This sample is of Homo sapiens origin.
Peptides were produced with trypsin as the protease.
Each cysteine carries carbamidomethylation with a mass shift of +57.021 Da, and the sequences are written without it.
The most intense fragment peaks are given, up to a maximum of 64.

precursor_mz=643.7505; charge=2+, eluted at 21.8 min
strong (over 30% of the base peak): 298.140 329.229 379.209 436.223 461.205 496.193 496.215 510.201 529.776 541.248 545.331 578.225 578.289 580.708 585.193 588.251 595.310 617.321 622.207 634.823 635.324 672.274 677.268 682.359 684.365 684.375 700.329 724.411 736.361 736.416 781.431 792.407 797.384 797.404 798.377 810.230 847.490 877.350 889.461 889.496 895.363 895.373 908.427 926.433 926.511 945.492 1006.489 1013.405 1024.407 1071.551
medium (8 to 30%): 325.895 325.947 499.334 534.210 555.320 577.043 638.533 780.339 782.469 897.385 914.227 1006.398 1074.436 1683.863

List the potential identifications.
MMEDGINS[Phospho]PGR (99%)

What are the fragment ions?
1024.407 is y(9), 578.225 is y(10)^2, 895.363 is y(8), 797.384 is y(8)-H3PO4, 682.359 is y(7)-H3PO4, 877.350 is y(8)-H2O, 926.433 is y(9)-H3PO4, 496.193 is y(4), 677.268 is b(6), 780.339 is y(7), 1006.398 is y(9)-H2O

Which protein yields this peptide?
Isoform 3 of Hyccin (HYCC1, Q9BYI3-3), residues 406 to 416.

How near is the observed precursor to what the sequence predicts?
Error +2.5 ppm vs. calculated m/z 643.7489.

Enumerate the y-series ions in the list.
y4, y7, y8, y9 and y10.

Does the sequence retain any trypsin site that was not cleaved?
No missed cleavages.